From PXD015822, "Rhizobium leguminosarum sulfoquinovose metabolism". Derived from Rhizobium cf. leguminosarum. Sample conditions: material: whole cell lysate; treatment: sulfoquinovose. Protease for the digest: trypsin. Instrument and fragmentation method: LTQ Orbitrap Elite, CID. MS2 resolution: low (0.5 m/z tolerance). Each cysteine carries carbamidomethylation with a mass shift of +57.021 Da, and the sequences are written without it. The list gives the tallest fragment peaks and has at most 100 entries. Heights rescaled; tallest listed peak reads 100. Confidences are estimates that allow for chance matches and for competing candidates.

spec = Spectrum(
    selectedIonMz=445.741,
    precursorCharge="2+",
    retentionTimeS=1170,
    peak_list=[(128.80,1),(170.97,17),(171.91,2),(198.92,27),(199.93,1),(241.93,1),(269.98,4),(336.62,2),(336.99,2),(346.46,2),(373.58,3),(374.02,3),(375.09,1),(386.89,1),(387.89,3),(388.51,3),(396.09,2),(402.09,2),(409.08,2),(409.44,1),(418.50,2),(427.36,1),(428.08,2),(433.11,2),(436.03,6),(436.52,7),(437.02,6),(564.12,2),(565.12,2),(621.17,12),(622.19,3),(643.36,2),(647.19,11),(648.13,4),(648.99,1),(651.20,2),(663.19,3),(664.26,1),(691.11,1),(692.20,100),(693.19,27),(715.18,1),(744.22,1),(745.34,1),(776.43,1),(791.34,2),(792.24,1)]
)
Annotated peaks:
ion	m/z
y6	621.17
y7 +A	692.20
y7²⁺	346.46
b2 +VV	198.92
b3 +A	269.98
a2	170.97
parent-H2O²⁺	436.52
y6 isotope	622.19
y7 isotope	693.19
Proposed peptide: VVAGMNTAK
How sure: 99%
Not ruled out: n/a
Modifications: none | Stretches of unproven order: G4-K9